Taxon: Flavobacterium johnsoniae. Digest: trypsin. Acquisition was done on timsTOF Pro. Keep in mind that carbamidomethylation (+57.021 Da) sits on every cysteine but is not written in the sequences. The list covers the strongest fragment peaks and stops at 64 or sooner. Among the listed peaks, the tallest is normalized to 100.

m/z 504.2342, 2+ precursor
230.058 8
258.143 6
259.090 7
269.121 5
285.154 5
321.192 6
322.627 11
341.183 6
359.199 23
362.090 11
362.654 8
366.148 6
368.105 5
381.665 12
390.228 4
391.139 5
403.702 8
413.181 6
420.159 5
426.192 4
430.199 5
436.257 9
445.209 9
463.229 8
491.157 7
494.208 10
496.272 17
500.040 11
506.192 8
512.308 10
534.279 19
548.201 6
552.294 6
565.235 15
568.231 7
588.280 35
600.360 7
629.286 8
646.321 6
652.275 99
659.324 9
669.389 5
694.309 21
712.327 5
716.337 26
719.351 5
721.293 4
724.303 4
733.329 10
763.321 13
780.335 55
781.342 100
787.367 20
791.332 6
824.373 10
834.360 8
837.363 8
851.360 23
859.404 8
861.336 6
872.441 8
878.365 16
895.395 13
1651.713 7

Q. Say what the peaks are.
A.
  285.154 b4
  381.665 y8-H2O++
  420.159 y3-NH3
  426.192 y9++
  494.208 y4
  565.235 y5
  588.280 y6-CH4SO
  652.275 y6
  716.337 y8-CH4SO
  780.335 y8
  851.360 y9

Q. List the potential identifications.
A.
1. GVAGASAGM(ox)DR (very high, 99%)

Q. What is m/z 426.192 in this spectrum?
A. At m/z 426.192: y9++, corresponding to the last 9 residues (AGASAGMDR), charge 2+.